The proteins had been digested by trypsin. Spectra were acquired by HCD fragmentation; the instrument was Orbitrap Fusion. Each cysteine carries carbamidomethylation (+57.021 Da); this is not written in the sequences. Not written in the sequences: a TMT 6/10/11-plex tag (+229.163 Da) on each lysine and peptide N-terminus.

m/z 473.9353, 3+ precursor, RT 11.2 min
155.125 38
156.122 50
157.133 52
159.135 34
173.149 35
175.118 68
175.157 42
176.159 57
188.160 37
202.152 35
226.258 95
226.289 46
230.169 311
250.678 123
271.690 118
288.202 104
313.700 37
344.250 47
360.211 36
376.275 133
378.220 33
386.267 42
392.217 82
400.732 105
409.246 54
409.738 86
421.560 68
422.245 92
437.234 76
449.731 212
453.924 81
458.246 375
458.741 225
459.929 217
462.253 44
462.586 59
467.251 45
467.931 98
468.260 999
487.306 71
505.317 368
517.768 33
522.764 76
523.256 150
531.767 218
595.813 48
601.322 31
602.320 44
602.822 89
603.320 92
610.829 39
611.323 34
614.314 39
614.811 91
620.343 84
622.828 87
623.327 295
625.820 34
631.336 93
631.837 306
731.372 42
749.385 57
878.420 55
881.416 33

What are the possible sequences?
1. RREEDEK [0.99]

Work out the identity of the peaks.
{"whole tag": 230.169, "b2^2": 271.690, "y1": 376.275, "b1": 386.267, "b4-17^2": 392.217, "b4^2": 400.732, "b5-17^2": 449.731, "b5^2": 458.246, "prec-18^3": 467.931, "prec-17^3": 468.260, "y2-18": 487.306, "y2": 505.317, "y6^2": 517.768, "b6^2": 522.764, "y3-17": 603.320, "y3": 620.343, "y4-18": 731.372, "y4": 749.385, "y5": 878.420}

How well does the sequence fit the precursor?
The computed m/z is 473.9367; the error is therefore -3.0 ppm.

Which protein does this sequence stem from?
Unconventional myosin-VI (MYO6, Q9UM54), residues 939 to 945.

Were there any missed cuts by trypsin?
2: after R1 and R2.

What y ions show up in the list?
y1, y2, y3, y4, y5 and y6.